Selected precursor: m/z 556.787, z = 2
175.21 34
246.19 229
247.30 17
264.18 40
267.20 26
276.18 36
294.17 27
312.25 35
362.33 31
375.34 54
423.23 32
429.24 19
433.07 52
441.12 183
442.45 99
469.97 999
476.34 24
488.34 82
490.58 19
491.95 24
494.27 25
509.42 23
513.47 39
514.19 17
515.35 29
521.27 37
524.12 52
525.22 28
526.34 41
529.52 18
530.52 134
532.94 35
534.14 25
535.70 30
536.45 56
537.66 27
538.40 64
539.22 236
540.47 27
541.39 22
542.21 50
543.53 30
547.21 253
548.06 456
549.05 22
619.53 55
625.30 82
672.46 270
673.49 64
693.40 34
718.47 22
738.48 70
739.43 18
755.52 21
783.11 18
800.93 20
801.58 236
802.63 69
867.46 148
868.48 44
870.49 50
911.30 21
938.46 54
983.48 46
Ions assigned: 246.19 [y2] | 294.17 [b3-H2O] | 312.25 [b3] | 375.34 [y3] | 423.23 [b4-H2O] | 441.12 [b4] | 469.97 [y8(2+) or b9(2+)] | 488.34 [y4] | 526.34 [a5] | 548.06 [prec-H2O(2+)] | 625.30 [b6] | 672.46 [y6] | 673.49 [y6 M+1] | 738.48 [b7] | 739.43 [b7 M+1] | 801.58 [y7] | 802.63 [y7 M+1] | 867.46 [b8] | 868.48 [b8 M+1]
Peptide call: SSHEIALEAR
Estimated confidence: confident
Modified residues: none; Monoisotopic mass: 1111.5622 Da; Backbone bonds with an ion: 5 of 9; Residues whose order the peaks leave open: S1-H3, I5-A6, A9-R10

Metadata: Species listed for the study: Bathymodiolus thermophilus and Bathymodiolus azoricus. Sample details: material: gill tissue. Protein digestion was performed with trypsin. Fragment m/z values are accurate only to about 0.5.